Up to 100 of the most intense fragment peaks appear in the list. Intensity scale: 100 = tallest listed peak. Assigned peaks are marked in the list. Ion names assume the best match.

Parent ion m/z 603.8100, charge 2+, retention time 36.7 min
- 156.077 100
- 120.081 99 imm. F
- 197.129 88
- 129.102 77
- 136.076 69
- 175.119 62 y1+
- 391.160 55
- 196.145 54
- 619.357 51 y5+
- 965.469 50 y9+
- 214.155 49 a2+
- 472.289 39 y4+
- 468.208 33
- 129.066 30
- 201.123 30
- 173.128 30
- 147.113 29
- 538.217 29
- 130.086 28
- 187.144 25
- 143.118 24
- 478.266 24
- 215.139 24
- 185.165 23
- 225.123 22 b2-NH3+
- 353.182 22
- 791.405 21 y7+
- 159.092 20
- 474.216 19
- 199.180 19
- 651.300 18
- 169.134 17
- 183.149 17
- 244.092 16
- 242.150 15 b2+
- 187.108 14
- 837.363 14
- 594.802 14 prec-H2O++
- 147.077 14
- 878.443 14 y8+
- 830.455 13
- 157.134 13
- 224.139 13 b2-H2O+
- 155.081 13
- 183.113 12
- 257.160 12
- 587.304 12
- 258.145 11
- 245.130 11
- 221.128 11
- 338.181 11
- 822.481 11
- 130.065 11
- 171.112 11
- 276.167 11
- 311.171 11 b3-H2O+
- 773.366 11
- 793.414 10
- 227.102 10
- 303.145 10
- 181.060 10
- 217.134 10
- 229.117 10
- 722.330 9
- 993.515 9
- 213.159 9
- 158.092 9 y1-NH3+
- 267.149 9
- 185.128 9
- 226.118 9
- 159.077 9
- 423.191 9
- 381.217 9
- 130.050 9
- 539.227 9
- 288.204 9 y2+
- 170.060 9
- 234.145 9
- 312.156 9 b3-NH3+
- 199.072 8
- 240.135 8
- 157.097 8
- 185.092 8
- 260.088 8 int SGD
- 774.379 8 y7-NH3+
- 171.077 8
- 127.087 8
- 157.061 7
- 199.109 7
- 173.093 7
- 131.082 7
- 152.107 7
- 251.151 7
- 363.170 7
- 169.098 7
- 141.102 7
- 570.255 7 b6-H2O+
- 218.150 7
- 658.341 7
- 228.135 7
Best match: QISSGDFPSLR, firm, 99%
Molecular formula: C52H83N15O18
Calculated monoisotopic mass: 1205.6041 Da
Precursor mass error: +1.2 ppm
Intensity explained: 26%
Cleavages seen: 7 of 10
Organism: Mus musculus
Precursor neutral mass: 1205.605 Da
Specificity: one end was not made by the enzyme

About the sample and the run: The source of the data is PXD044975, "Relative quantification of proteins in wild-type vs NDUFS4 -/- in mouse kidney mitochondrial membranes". In terms of species, the sample is from Mus musculus. Sample conditions: material: kidney mitochondrial membranes; genotype: wild type; health: healthy; time: age 4-5 weeks. Proteins were proteolysed with trypsin. Setup: Q Exactive HF, HCD.